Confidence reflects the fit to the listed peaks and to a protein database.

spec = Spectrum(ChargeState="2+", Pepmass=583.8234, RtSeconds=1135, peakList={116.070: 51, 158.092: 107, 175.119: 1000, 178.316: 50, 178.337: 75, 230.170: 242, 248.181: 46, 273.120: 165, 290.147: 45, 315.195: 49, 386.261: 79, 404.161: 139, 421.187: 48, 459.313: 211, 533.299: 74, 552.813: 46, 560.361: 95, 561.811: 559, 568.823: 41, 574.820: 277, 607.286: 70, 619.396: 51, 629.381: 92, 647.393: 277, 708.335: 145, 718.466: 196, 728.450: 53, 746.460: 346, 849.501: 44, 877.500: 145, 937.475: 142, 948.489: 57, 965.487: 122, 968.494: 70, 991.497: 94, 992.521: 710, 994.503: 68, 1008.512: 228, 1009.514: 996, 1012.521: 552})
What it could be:
1) TK(tmt)TSVMDR 0.99
Monoisotopic mass: 1165.6328 Da; Mass error: -0.5 ppm; Explained intensity: 58%; Backbone bonds with an ion: 7 of 7; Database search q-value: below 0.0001; Source protein: REST corepressor 1 (RCOR1, Q9UKL0); Residues: 241-248; Observed mass: 1165.632 Da
Assignments:
mz,ion
175.119,y1
290.147,y2
421.187,y3
607.286,y5
708.335,y6
533.299,y7++
459.313,b2
560.361,b3
647.393,b4
746.460,b5
877.500,b6
992.521,b7
158.092,y1-NH3
273.120,y2-NH3
404.161,y3-NH3
629.381,b4-H2O
315.195,b4-H2O++
728.450,b5-H2O
619.396,a4
718.466,a5
849.501,a6
574.820,prec-H2O++
230.170,cleaved tag

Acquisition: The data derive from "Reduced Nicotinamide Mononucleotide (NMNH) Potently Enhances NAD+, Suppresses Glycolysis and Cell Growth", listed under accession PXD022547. Derived from Homo sapiens. Conditions of this sample: material: cultured cells. Proteins were digested with trypsin. Spectra were acquired by HCD fragmentation; the instrument was Orbitrap Fusion Lumos.